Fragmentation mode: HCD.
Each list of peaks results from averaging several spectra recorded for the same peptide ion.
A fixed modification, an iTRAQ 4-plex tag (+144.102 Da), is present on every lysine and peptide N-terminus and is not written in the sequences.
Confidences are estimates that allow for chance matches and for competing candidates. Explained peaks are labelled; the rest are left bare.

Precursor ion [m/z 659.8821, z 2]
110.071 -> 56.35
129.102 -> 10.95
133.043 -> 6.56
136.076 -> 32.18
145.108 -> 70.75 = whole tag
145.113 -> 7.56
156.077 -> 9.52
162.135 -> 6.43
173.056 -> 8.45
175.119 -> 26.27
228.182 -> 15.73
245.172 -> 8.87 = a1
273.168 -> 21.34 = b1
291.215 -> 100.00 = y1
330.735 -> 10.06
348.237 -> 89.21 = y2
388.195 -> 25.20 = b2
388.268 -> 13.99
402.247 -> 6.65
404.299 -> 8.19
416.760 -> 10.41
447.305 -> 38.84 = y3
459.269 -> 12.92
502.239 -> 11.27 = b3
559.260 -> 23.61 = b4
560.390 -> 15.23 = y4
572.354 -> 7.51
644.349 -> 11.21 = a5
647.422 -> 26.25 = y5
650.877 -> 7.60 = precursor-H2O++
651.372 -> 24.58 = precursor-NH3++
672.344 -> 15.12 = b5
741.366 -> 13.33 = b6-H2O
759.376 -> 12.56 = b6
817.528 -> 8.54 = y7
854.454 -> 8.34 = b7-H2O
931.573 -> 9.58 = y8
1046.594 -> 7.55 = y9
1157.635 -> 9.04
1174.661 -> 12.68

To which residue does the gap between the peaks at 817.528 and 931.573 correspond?
Delta = 114.045; match: asparagine (N) (residue mass 114.043).

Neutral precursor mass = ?
Take the m/z, subtract 1.00728, multiply what remains by 2, and you get 1317.750 Da.

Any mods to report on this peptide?
The answer is no.

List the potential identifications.
1) QDNGLSLVGK 0.99

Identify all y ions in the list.
y1, y2, y3, y4, y5, y7, y8 and y9.

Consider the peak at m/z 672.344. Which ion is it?
It is b5 at m/z 672.344: the first 5 residues (QDNGL), charge 1+.